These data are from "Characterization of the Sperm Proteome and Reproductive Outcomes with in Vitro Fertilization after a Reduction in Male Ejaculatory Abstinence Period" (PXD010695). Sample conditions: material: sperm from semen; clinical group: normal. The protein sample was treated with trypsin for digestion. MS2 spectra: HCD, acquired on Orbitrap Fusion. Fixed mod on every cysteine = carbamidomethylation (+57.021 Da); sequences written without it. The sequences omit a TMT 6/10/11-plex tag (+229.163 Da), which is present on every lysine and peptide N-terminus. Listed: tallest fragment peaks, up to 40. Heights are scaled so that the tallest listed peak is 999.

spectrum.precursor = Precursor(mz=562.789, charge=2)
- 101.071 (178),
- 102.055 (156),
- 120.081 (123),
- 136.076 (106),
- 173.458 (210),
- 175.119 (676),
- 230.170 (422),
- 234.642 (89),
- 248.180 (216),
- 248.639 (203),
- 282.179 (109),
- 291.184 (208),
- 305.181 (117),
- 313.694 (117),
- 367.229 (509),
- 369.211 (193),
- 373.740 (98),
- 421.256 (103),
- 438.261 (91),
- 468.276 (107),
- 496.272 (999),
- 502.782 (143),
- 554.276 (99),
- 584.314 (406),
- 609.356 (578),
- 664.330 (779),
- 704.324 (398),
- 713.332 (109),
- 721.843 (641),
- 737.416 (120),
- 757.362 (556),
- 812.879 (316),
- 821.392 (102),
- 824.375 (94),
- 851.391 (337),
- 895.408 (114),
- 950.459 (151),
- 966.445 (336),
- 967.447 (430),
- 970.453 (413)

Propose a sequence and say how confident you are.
{"ANCEFVR": "very likely"}

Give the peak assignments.
175.119 -> y(1); 230.170 -> tag ion; 704.324 -> b(4); 851.391 -> b(5); 102.055 -> immonium E; 950.459 -> b(6); 120.081 -> immonium F; 421.256 -> y(3); 554.276 -> prec-NH3²⁺; 824.375 -> y(6)

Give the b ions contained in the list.
b4, b5 and b6.

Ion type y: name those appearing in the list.
y1, y3 and y6.

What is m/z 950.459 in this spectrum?
m/z 950.459 is b(6): the first 6 residues (ANCEFV), charge 1+.